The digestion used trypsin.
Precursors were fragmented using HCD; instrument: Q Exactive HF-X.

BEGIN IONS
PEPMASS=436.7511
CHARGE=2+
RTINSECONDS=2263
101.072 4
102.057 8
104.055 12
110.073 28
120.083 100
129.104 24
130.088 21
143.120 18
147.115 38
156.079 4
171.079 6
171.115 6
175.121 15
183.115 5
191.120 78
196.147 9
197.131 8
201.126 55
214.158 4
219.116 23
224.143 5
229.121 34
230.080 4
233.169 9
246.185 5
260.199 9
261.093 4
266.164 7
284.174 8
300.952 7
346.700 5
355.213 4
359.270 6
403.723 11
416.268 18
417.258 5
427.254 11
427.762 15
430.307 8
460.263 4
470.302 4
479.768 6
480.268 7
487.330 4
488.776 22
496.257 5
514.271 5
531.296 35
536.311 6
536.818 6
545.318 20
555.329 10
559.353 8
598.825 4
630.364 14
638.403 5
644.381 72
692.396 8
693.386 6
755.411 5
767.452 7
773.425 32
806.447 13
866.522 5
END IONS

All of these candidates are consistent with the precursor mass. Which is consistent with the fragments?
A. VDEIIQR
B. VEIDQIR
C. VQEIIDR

Answer: B, VEIDQIR. Matching the b and y ions to the spectrum gives 3 for A, 6 for B and 2 for C.

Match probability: 0.98
Identified fragments: 644.381 (y5), 201.126 (a2), 531.296 (y4), 229.121 (b2), 773.425 (y6), 416.268 (y3), 175.121 (y1), 102.057 (Imm-E), 514.271 (y4-NH3), 755.411 (y6-H2O), 101.072 (Imm-Q)